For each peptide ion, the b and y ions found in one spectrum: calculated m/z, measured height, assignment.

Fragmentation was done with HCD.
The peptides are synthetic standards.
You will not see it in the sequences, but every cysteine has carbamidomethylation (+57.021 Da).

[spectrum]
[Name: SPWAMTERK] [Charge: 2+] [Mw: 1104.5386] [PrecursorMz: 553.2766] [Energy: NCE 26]
Product m/z;I;assignment
147.1128;80;y1
185.0921;280;b2
303.2139;110;y2
371.1714;270;b3
432.2565;80;y3
442.2085;280;b4
461.2342;999;y7^2+
480.2238;40;b8^2+
509.7606;649;y8^2+
533.3042;260;y4
573.2490;90;b5
664.3447;609;y5
674.2966;40;b6
735.3818;679;y6
803.3392;40;b7
921.4611;569;y7
959.4404;80;b8

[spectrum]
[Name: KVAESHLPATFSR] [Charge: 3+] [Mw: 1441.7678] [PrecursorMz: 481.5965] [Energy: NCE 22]
Product m/z;I;assignment
228.1707;20;b2
326.6743;330;b6^2+
339.6821;809;y6^2+
383.2163;529;b7^2+
396.2242;90;y7^2+
409.2194;20;y3
428.2504;20;b4
431.7427;20;b8^2+
464.7536;10;y8^2+
467.2613;40;b9^2+
508.2696;60;y9^2+
510.2671;90;y4
572.7909;10;y10^2+
581.3042;60;y5
591.3193;20;b11^2+
608.3094;250;y11^2+
652.3413;360;b6
657.8437;240;y12^2+
678.3569;999;y6
765.4254;300;b7
791.4410;40;y7

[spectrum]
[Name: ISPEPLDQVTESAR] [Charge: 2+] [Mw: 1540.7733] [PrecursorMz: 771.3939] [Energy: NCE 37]
Product m/z;I;assignment
175.1190;90;y1
201.1234;50;b2
246.1561;30;y2
333.1881;130;y3
427.2187;10;b4
462.2307;60;y4
558.2882;260;y10^2+
563.2784;320;y5
662.3468;230;y6
671.3359;10;y12^2+
790.4053;430;y7
905.4323;569;y8
1018.5164;250;y9
1115.5691;999;y10
1244.6117;80;y11
1341.6644;110;y12
1428.6965;10;y13

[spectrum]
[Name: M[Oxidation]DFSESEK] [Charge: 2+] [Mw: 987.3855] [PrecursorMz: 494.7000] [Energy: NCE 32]
Product m/z;I;assignment
147.1128;270;y1
263.0696;350;b2
276.1554;100;y2
363.1874;430;y3
363.6689;40;y6^2+
410.1380;140;b3
492.2300;220;y4
579.2620;999;y5
726.3304;679;y6
841.3574;420;y7

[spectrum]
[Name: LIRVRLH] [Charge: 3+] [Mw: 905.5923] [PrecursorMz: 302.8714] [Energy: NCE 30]
Product m/z;I;assignment
156.0768;509;y1
227.1754;20;b2
262.6688;10;y4^2+
269.1608;60;y2
319.7267;380;b5^2+
340.7194;120;y5^2+
383.2765;30;b3
397.2614;999;y6^2+
425.2619;40;y3
524.3303;190;y4

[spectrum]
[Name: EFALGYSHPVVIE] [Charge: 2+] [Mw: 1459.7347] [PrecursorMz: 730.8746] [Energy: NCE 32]
Product m/z;I;assignment
148.0604;679;y1
261.1445;709;y2
277.1183;999;b2
348.1554;819;b3
461.2395;30;b4
556.3341;500;y5
693.3930;140;y6
780.4250;170;y7
905.4152;150;b8
943.4883;140;y8
1000.5098;899;y9
1002.4680;50;b9
1101.5364;220;b10
1113.5939;370;y10
1184.6310;400;y11
1200.6047;480;b11
1313.6888;40;b12

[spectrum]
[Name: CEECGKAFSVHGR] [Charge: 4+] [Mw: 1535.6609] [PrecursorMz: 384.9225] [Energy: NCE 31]
Product m/z;I;assignment
175.1190;430;y1
185.1033;549;y3^2+
232.1404;549;y2
234.6375;60;y4^2+
278.1535;120;y5^2+
290.0805;110;b2
320.1788;80;y9^3+
351.6877;150;y6^2+
369.1993;999;y3
373.5223;220;y10^3+
387.2063;170;y7^2+
416.5365;30;y11^3+
419.1231;40;b3
451.2538;90;y8^2+
468.2677;200;y4
479.7645;180;y9^2+
555.2997;440;y5
559.7798;140;y10^2+
702.3682;190;y6
773.4053;200;y7

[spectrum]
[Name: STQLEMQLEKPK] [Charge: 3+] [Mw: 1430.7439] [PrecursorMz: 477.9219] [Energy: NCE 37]
Product m/z;I;assignment
147.1128;160;y1
189.0870;220;b2
244.1656;999;y2
317.1456;90;b3
372.2605;390;y3
430.2296;50;b4
437.2468;60;y7^2+
501.3031;290;y4
501.7681;20;y8^2+
558.3101;10;y9^2+
559.2722;60;b5
614.3872;410;y5
742.4457;200;y6
873.4863;200;y7
1002.5289;120;y8
1115.6129;50;y9

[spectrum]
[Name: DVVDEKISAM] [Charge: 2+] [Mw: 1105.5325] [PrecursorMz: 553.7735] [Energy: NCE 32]
Product m/z;I;assignment
150.0583;310;y1
215.1026;999;b2
221.0954;120;y2
308.1275;30;y3
314.1711;80;b3
421.2115;30;y4
429.1980;30;b4
446.7259;40;y8^2+
549.3065;150;y5
558.2406;40;b5
678.3491;300;y6
686.3356;20;b6
793.3760;629;y7
799.4196;60;b7
886.4517;50;b8
892.4445;539;y8
957.4888;20;b9

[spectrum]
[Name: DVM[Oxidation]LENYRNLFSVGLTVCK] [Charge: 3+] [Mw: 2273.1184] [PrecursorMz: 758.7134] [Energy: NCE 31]
Product m/z;I;assignment
136.0755;190;imm Y
147.1128;250;y1
215.1026;490;b2
307.1435;889;y2
362.1380;819;b3
406.2119;280;y3
475.2221;70;b4
507.2596;350;y4
576.2611;290;b9^2+
632.8032;110;b10^2+
677.3651;999;y6
697.3846;80;y12^2+
776.4335;340;y7
778.9163;260;y13^2+
835.9378;450;y14^2+
863.4655;919;y8
900.4591;839;y15^2+
957.0011;879;y16^2+
1010.5339;420;y9
1030.5188;569;y17^2+
1151.5150;230;b9
1264.5990;100;b10

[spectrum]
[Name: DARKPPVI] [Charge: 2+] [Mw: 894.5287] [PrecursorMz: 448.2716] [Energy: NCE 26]
Product m/z;I;assignment
132.1019;30;y1
187.0713;20;b2
231.1703;10;y2
284.6637;60;b5^2+
328.2231;30;y3
333.1901;180;b6^2+
343.1725;30;b3
355.2396;10;y6^2+
382.7243;999;b7^2+
390.7581;599;y7^2+
425.2758;280;y4
471.2674;110;b4
553.3708;10;y5
568.3202;50;b5
665.3729;10;b6
764.4413;30;b7

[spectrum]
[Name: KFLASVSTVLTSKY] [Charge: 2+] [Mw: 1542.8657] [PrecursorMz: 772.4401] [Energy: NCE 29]
Product m/z;I;assignment
182.0812;154;y1
276.1707;692;b2
310.1761;999;y2
389.2547;692;b3
397.2082;845;y3
460.2918;615;b4
467.2738;77;b9^2+
498.2558;845;y4
547.3239;307;b5
574.3397;154;b11^2+
611.3399;692;y5
646.3923;461;b6
681.9032;154;b13^2+
710.4083;154;y6
733.4243;154;b7
811.4560;231;y7
834.4720;307;b8
898.4880;769;y8
933.5404;769;b9
997.5565;307;y9
1046.6245;615;b10
1084.5885;769;y10
1147.6721;461;b11
1155.6256;922;y11
1234.7042;384;b12
1268.7096;999;y12
1415.7781;538;y13